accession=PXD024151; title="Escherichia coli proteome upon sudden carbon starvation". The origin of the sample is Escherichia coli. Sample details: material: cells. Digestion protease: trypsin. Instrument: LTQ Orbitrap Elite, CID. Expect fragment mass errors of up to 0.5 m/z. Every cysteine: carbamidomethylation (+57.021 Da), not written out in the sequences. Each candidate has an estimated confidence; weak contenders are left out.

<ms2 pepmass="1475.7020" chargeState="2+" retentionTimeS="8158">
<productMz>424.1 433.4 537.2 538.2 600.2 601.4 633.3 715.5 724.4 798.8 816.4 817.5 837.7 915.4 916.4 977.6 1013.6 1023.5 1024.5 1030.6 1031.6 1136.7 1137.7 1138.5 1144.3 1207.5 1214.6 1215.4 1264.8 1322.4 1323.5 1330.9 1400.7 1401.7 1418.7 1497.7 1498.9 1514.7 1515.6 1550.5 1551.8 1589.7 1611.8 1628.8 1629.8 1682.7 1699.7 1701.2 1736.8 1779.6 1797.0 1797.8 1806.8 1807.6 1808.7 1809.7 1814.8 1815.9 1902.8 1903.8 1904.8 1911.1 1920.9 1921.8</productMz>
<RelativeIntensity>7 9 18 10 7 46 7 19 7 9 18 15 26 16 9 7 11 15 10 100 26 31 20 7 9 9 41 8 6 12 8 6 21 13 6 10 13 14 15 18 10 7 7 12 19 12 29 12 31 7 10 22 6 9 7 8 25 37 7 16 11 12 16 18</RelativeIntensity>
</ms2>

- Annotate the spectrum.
  424.1: b4; 433.4: y4; 537.2: b5; 601.4: y6; 633.3: b6-H2O; 715.5: y7; 816.4: y8; 915.4: y9; 916.4: y9 M+1; 1013.6: y10-NH3; 1023.5: b9; 1024.5: b9 M+1; 1030.6: y10; 1031.6: y10 M+1; 1136.7: b10; 1137.7: b10 M+1; 1207.5: y23(2+); 1214.6: y12; 1400.7: y14; 1401.7: y14 M+1; 1418.7: b13-H2O; 1497.7: y15-NH3; 1514.7: y15; 1515.6: y15 M+1; 1589.7: b15-H2O; 1611.8: y16-NH3; 1628.8: y16; 1682.7: y17-NH3; 1699.7: y17; 1736.8: b16; 1797.8: y18-NH3; 1814.8: y18; 1902.8: b18-H2O; 1903.8: b18-NH3; 1904.8: b18-NH3 M+1; 1920.9: b18; 1921.8: b18 M+1

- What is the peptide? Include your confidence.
  (-17.03)-QQALINGEWLDANNGEAIDVTNPANGDK [secure]

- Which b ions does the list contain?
  b4, b5, b9, b10, b16 and b18.

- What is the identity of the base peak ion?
  The ion observed at m/z 1030.6 is y10. It represents the last 10 residues (DVTNPANGDK), charge 1+.

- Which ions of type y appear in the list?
  y4, y6, y7, y8, y9, y10, y12, y14, y15, y16, y17, y18 and y23.